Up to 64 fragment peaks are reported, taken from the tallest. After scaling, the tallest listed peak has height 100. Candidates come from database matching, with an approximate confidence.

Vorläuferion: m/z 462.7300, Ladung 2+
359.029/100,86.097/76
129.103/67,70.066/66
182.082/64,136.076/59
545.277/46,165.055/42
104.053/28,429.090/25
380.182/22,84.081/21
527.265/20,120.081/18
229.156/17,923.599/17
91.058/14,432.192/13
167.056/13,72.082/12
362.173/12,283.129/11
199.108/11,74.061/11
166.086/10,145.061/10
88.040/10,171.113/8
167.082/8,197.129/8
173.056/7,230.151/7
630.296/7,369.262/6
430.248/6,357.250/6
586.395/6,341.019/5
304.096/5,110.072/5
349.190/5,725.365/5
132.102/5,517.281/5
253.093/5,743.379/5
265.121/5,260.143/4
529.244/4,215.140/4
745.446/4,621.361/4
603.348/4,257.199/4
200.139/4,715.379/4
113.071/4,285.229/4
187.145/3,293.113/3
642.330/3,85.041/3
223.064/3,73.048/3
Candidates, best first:
#1 DGMKIPTY (high, 99%)
Modified residues: none
Calculated monoisotopic mass: 923.4423 Da
Share of listed intensity explained: 55%
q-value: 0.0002
Protein match: Serine-protein kinase ATM (ATM, Q13315)
Location: 2507-2514
Species: Homo sapiens
What each peak is: 70.07 (P immonium), 74.06 (T immonium), 84.08 (K-NH3 immonium), 86.10 (L/I immonium), 88.04 (a1), 104.05 (M immonium), 136.08 (Y immonium), 145.06 (a2), 171.11 (internal-PT-CO), 173.06 (b2), 182.08 (y1), 199.11 (internal-PT), 260.14 (internal-MK), 265.12 (y2-H2O), 283.13 (y2), 304.10 (b3), 362.17 (y3-H2O), 380.18 (y3), 430.25 (internal-GMKI), 432.19 (b4), 517.28 (a5), 527.27 (b5-H2O), 545.28 (b5), 603.35 (y5-H2O), 621.36 (y5), 642.33 (b6), 715.38 (a7), 725.37 (b7-H2O), 743.38 (b7)

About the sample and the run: The sample material stems from Homo sapiens. The sample: extract: MHC class I immunoprecipitated peptides. Was there a digestion step? No, the peptides were measured without protease treatment. Data acquired on orbitrap.